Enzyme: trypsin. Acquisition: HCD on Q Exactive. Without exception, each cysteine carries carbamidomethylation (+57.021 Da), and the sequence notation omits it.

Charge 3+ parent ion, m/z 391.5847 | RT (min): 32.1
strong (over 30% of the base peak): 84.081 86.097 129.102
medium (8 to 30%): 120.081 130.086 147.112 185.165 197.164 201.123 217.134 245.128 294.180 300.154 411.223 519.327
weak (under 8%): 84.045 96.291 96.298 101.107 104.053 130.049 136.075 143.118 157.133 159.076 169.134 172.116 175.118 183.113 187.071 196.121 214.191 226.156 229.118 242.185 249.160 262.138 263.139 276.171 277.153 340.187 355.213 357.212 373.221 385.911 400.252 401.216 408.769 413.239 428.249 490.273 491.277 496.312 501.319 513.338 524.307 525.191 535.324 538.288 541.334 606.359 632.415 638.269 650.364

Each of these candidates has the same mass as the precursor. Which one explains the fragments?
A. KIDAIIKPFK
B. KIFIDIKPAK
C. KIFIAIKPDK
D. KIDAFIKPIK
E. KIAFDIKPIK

Best fit: A
b and y ions that find a matching peak: 10 for A, 2 for B, 3 for C, 5 for D and 2 for E.

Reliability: almost certain, 99%
Peak labels: 84.081 is imm(K-NH3); 86.097 is imm(L/I); 129.102 is y1-H2O; 147.112 is y1; 411.223 is b4-NH3; 294.180 is y2; 120.081 is imm(F); 130.086 is y1-NH3; 300.154 is int IDA; 519.327 is y4; 340.187 is b3-NH3; 242.185 is b2; 373.221 is y3-H2O; 632.415 is y5; 428.249 is b4; 524.307 is b5-NH3; 400.252 is y7-NH3++; 408.769 is y7++; 513.338 is a5; 541.334 is b5; 276.171 is y2-H2O; 413.239 is int IDAI; 214.191 is a2; 501.319 is y4-H2O; 357.212 is b3; 277.153 is y2-NH3; 385.911 is p-NH3+++; 101.107 is a1; 196.121 is y3++